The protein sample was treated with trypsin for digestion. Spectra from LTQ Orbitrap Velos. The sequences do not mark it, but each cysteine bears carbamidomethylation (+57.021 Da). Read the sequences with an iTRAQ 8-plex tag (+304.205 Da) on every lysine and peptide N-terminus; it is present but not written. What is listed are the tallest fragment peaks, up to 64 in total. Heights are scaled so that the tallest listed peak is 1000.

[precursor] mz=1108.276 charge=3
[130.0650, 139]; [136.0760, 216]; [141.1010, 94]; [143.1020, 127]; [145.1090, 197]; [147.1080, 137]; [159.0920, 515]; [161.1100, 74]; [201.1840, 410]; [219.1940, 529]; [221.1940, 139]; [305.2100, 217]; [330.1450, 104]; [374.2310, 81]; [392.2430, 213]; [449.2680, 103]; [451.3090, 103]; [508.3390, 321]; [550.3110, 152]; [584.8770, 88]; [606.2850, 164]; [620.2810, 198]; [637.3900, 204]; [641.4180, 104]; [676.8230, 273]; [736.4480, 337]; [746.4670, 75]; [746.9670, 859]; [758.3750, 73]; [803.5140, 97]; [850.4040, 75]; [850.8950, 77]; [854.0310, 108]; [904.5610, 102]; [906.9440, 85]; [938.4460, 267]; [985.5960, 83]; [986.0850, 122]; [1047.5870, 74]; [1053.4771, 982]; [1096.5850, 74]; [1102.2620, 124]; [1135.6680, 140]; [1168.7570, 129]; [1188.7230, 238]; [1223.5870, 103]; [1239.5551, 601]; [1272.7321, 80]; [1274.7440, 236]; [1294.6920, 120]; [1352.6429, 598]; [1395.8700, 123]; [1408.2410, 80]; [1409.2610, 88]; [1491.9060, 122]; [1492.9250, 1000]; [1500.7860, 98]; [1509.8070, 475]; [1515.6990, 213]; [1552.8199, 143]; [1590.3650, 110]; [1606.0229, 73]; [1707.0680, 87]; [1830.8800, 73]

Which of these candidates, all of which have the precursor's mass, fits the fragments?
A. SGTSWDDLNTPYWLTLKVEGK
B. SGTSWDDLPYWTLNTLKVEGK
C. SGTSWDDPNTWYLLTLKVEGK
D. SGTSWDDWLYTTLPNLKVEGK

D, sequence SGTSWDDWLYTTLPNLKVEGK. b and y ion matches: 13 for A, 13 for B, 13 for C and 26 for D.

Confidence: secure, 99%
Marked peaks:
136.0760 → Y immonium
159.0920 → W immonium
305.2100 → tag ion
392.2430 → b_1
449.2680 → b_2
508.3390 → y_2
550.3110 → b_3
584.8770 → y_5++
637.3900 → y_3
641.4180 → y_6++
736.4480 → y_4
746.9670 → y_8++
803.5140 → y_9++
854.0310 → y_10++
904.5610 → y_11++
938.4460 → b_6
985.5960 → internal PNLKVE
986.0850 → y_12++
1053.4771 → b_7
1102.2620 → parent-H2O+++
1135.6680 → y_14++
1168.7570 → y_5
1239.5551 → b_8
1352.6429 → b_9
1395.8700 → y_7
1408.2410 → b_19++
1492.9250 → y_8
1515.6990 → b_10
1606.0229 → y_9
1707.0680 → y_10
1830.8800 → b_13